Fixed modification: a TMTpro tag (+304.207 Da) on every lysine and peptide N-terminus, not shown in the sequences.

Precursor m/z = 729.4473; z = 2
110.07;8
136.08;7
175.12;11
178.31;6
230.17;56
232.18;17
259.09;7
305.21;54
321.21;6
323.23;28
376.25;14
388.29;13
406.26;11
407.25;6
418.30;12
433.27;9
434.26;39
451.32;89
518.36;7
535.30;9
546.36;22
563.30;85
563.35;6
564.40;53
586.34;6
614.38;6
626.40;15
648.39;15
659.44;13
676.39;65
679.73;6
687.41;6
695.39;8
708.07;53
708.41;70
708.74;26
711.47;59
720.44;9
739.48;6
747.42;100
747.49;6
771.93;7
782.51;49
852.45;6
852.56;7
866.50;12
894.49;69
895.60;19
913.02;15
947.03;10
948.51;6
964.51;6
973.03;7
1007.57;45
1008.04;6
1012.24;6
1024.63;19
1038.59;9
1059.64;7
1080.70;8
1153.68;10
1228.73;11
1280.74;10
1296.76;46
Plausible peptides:
  EELAFLK, 50%
  EEIAFLK, 50%
Leucine and isoleucine cannot be told apart here.
Interpreted peaks for the leading candidate: 451.32 y1; 564.40 y2; 711.47 y3; 782.51 y4; 895.60 y5; 1024.63 y6; 434.26 b1; 563.30 b2; 676.39 b3; 747.42 b4; 894.49 b5; 1007.57 b6; 406.26 a1; 535.30 a2; 648.39 a3; 866.50 a5; 720.44 precursor-H2O²⁺; 305.21 whole tag

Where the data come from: Sampled organism(s): Mus musculus. Conditions of this sample: strain: C57BL/6J; genotype: wild type; mixed in run: ages 6, 15, 24 and 30 months. The protease used was trypsin. Measured on Orbitrap Fusion Lumos.